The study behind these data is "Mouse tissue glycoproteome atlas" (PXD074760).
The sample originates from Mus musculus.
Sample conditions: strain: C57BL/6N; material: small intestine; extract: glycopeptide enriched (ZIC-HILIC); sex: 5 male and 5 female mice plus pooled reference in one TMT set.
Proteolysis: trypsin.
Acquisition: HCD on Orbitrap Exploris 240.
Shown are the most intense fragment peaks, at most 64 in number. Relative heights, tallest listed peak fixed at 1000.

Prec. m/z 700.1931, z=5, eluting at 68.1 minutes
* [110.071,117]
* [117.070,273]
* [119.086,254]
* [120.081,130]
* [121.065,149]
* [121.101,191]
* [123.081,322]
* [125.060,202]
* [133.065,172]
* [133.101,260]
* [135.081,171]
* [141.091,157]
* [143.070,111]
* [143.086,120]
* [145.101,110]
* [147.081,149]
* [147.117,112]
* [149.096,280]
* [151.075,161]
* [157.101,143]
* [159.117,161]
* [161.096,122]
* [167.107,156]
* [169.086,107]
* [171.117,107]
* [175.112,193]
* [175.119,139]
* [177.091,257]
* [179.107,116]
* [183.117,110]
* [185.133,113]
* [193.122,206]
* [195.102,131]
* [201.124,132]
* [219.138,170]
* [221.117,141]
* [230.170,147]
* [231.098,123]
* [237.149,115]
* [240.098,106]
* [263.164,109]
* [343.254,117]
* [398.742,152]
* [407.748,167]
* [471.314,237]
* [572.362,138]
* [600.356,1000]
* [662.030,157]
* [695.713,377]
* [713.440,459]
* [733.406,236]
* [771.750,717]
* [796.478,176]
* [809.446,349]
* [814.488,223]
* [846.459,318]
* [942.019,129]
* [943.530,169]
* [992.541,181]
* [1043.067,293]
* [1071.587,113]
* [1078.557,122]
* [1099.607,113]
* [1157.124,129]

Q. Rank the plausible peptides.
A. [+229.1629]-IQEITEQLDITTSEYEK[+229.1629]EK[+229.1629]LNER
Certainty: 0.99

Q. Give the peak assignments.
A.
175.119 → y1
230.170 → cleaved tag
231.098 → int(TE)
343.254 → b1
471.314 → b2
572.362 → a3
600.356 → b3
662.030 → y12 3+
695.713 → y13 3+
713.440 → b4
733.406 → y14 3+
771.750 → y15 3+
796.478 → b5-H2O
809.446 → y16 3+
814.488 → b5
942.019 → y11 2+
943.530 → b6
992.541 → y12 2+
1043.067 → y13 2+
1071.587 → b7
1099.607 → y14 2+
1157.124 → y15 2+

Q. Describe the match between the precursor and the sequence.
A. +10.7 ppm, based on a calculated m/z of 700.1856.